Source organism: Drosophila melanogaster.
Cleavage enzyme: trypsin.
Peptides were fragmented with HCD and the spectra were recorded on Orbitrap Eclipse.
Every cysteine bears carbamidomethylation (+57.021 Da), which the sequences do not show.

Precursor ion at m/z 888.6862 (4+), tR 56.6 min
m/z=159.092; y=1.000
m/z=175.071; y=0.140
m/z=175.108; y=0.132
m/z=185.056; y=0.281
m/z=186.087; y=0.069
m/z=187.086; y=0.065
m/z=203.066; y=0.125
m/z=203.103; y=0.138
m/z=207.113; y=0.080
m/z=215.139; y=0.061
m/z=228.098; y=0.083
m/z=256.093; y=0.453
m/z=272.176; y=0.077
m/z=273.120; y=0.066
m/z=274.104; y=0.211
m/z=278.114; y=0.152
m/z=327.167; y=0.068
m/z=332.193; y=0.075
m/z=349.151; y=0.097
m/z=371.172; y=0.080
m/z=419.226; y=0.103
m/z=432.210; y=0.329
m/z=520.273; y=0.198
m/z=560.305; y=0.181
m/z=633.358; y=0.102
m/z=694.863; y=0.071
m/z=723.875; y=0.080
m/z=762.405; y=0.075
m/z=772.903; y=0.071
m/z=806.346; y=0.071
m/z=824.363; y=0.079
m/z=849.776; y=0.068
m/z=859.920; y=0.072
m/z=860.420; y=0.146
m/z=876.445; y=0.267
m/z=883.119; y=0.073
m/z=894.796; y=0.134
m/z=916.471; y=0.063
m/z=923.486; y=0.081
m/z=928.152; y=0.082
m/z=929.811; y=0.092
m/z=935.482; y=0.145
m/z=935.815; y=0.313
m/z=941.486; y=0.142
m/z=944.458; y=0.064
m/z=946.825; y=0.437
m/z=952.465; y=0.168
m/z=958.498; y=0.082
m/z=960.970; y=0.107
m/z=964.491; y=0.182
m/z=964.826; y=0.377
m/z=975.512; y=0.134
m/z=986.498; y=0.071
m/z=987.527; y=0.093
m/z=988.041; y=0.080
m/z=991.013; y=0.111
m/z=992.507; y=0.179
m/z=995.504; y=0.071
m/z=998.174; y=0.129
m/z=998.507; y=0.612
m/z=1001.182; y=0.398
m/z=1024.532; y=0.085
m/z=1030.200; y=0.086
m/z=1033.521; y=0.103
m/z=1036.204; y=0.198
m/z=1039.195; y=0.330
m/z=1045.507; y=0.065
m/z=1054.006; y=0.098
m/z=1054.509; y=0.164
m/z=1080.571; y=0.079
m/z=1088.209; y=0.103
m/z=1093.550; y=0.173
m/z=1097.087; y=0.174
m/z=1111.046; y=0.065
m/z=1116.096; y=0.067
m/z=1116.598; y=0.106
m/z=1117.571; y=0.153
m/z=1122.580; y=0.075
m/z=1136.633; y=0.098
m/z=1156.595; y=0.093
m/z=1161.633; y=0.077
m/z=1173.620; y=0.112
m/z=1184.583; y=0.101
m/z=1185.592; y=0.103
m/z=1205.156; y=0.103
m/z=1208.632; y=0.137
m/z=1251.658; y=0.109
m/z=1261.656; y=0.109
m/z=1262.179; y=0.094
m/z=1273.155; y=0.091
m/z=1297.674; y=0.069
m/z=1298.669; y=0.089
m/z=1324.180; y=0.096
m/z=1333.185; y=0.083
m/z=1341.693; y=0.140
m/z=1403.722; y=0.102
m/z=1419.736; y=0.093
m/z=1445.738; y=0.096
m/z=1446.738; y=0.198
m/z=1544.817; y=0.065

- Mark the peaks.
  - 332.193: y3
- 419.226: y4
- 520.273: y5
- 633.358: y6
- 762.405: y7
- 876.445: y8
- 975.512: y9
- 1122.580: y10
- 991.013: y17++
- 1097.087: y19++
- 1341.693: y23++
- 894.796: y23+++
- 1419.736: y25++
- 946.825: y25+++
- 1001.182: y26+++
- 1039.195: y27+++
- 1093.550: y28+++
- 203.066: b2
- 274.104: b3
- 1333.185: y23-NH3++
- 185.056: b2-H2O
- 256.093: b3-H2O
- 175.071: a2
- 1184.583: precursor+++
- 273.120: int SGQ
- 349.151: int AYN

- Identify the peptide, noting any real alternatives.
  DSAYNYGVCNSKIVALRFENQFVNEITSGQK
Conf.: 99%
Competing matches: none